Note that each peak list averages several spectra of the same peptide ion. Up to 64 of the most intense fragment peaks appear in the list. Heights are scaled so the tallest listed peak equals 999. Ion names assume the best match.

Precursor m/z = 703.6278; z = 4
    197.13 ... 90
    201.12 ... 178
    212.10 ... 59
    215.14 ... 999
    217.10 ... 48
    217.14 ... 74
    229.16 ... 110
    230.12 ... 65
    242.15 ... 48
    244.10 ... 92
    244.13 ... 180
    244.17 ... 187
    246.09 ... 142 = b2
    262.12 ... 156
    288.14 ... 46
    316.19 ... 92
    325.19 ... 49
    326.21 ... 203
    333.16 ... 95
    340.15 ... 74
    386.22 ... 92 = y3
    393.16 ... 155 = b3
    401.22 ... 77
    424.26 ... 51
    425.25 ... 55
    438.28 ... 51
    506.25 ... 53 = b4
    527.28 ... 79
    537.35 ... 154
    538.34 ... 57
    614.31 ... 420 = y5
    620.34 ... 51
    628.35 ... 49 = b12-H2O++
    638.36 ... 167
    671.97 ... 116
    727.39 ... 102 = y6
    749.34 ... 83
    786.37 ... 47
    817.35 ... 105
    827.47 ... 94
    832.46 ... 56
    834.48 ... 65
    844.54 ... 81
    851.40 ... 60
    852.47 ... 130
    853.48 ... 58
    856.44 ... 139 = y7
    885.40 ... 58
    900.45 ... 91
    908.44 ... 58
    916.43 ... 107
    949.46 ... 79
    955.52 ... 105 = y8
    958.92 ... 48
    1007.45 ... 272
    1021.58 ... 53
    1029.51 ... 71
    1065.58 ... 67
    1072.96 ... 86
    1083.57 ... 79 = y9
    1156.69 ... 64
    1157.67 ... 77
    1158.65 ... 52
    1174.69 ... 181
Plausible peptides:
1) MNFLPVKVTATAIDQVQVELPMPNR - 90%
Molecular formula: C125H207N33O36S2; Protein: Maltose/maltodextrin import ATP-binding protein MalK (malK, P68187); Residues: 239-263; Protein's organism: Escherichia coli; Residues whose order the peaks leave open: M1-N2, P5-V16, P21-M22, P23-R25

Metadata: This sample is of Escherichia coli origin. Ion dissociation was performed by HCD.